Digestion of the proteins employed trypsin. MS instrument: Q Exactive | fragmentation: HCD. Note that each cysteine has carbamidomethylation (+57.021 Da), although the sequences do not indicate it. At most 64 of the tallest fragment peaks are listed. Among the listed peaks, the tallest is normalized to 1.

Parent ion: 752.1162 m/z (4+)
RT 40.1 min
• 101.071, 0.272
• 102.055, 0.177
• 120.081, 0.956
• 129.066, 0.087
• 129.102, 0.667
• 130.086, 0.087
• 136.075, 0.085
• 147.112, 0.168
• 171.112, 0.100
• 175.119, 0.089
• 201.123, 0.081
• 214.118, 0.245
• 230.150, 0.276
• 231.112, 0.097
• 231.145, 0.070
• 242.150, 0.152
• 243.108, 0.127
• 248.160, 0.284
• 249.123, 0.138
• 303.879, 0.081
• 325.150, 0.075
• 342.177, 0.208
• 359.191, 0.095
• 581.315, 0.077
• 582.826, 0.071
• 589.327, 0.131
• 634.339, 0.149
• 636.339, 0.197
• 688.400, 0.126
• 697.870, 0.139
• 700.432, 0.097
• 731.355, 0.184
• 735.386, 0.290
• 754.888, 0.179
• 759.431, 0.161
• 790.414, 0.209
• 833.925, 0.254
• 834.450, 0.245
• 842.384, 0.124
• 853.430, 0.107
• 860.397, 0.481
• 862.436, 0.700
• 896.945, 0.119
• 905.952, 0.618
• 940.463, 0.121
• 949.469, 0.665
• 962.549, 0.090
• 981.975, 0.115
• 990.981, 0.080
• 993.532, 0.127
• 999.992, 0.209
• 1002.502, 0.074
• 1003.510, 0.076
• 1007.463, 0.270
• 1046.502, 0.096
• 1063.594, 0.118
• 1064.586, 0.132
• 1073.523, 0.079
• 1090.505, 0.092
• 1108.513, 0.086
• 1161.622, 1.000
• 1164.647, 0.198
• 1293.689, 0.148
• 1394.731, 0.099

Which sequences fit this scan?
TKSEN[Deamidated]GLEFTSSGSANTETTKVTGSLETK - high

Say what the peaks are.
- 102.055: imm. E
- 120.081: imm. F
- 129.102: y1-H2O
- 130.086: y1-NH3
- 147.112: y1
- 171.112: int(GL)
- 201.123: int(VT)
- 230.150: b2
- 231.112: int(FT-H2O)
- 248.160: y2
- 249.123: int(FT)
- 359.191: y3-H2O
- 582.826: y11++
- 634.339: y6
- 697.870: y13++
- 731.355: b7
- 735.386: y7
- 754.888: y14++
- 790.414: y15++
- 833.925: y16++
- 834.450: y8
- 842.384: b8-H2O
- 853.430: y17-H2O++
- 860.397: b8
- 862.436: y17++
- 896.945: y18-H2O++
- 905.952: y18++
- 940.463: y19-H2O++
- 949.469: y19++
- 962.549: y9
- 990.981: y20-H2O++
- 999.992: y20++
- 1007.463: b9
- 1063.594: y10
- 1073.523: y21++
- 1090.505: b10-H2O
- 1108.513: b10
- 1164.647: y11
- 1293.689: y12
- 1394.731: y13

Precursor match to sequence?
The calculated m/z is 752.1163, so the error is -0.1 ppm.

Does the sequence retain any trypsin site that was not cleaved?
No cut occurred after K2 and K21, so the count is 2.

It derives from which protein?
Non-selective voltage-gated ion channel VDAC1 (VDAC1, P21796), residues 33 to 61.

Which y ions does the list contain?
y1, y2, y6, y7, y8, y9, y10, y11, y12, y13, y14, y15, y16, y17, y18, y19, y20 and y21.